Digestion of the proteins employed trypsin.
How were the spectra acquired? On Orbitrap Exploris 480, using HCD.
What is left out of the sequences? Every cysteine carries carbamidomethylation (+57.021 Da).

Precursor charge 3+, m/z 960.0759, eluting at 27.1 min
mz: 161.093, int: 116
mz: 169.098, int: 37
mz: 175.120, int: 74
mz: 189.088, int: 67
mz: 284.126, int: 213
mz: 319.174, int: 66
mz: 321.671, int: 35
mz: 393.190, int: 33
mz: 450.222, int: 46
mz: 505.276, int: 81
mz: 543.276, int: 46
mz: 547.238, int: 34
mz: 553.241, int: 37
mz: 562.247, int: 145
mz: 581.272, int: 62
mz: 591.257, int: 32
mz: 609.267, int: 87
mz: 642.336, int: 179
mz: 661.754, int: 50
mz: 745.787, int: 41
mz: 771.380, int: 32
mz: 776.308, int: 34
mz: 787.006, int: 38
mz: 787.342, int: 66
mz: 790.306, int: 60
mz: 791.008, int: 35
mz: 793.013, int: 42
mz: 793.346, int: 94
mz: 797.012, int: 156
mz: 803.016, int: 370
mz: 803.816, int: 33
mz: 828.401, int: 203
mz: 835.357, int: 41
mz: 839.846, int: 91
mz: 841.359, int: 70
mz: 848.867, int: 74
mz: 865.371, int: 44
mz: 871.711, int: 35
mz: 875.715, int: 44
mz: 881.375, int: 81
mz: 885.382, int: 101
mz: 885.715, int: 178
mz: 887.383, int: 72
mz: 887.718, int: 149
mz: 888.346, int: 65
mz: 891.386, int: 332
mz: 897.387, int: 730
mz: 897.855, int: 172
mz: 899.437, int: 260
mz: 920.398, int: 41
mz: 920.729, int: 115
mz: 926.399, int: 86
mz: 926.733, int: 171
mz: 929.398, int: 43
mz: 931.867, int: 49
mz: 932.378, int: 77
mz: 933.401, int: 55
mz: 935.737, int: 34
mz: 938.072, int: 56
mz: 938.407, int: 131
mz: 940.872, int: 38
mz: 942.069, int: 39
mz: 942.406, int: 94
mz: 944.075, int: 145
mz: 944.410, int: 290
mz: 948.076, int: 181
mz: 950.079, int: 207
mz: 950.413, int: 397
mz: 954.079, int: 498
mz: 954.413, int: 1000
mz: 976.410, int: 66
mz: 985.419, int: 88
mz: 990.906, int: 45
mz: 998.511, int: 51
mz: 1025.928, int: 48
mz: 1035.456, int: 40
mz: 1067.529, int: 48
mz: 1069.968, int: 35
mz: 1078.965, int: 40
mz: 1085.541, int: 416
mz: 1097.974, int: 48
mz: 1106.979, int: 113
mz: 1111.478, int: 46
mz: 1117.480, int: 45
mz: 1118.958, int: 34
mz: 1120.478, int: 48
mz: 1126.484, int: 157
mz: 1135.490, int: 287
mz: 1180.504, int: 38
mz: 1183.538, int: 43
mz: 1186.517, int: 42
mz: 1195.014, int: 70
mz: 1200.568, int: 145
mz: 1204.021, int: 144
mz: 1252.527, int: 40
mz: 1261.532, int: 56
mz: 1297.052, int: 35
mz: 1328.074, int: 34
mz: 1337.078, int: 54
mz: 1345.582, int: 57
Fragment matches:
| m/z | ion |
|---|---|
| 175.120 | y1 +R |
| 319.174 | y3 +SG |
| 505.276 | y5 +SV |
| 642.336 | y6 +H |
| 321.671 | y6²⁺ |
| 771.380 | y7 +E |
| 828.401 | y8 +G |
| 899.437 | y9 +A |
| 450.222 | y9²⁺ |
| 998.511 | y10 +V |
| 1085.541 | y11 +S |
| 543.276 | y11²⁺ |
| 1200.568 | y12 +D |
| 985.419 | y21²⁺ |
| 1106.979 | y24²⁺ +GSV |
| 1135.490 | y25²⁺ +G |
| 1204.021 | y26²⁺ +H |
| 1261.532 | y27²⁺ +D |
| 1297.052 | y28²⁺ +A |
| 1345.582 | y29²⁺ +P |
| 897.387 | y29³⁺ |
| 926.399 | y30³⁺ +S |
| 189.088 | b2 +TS |
| 609.267 | b6 |
| 790.306 | b18²⁺ |
| 839.846 | b19²⁺ +V |
| 940.872 | b21²⁺ +DS |
| 1025.928 | b23²⁺ +VA |
| 1118.958 | b25²⁺ +GE |
| 1067.529 | y11-H2O |
| 1183.538 | y12-NH3 |
| 976.410 | y21-H2O²⁺ |
| 1097.974 | y24-H2O²⁺ |
| 1126.484 | y25-H2O²⁺ |
| 1195.014 | y26-H2O²⁺ |
| 1252.527 | y27-H2O²⁺ |
| 1337.078 | y29-NH3²⁺ |
| 591.257 | b6-H2O |
| 1035.456 | b12-H2O |
| 745.787 | b17-H2O²⁺ |
| 888.346 | b20-H2O²⁺ |
| 931.867 | b21-H2O²⁺ |
| 161.093 | a2 |
| 581.272 | a6 |
| 954.079 | precursor-H2O³⁺ |
| 954.413 | precursor-NH3³⁺ |
| 169.098 | internal PA |
| 284.126 | internal PAD |
| 926.733 | y30³⁺ isotope |
Top candidate: TSPADHGGSVGSESGGSAVDSVAGEHSVSGR plus a calcium ion in place of two protons (+37.947 Da), site not determined
Match confidence: 90%
Observed mass: 2877.206 Da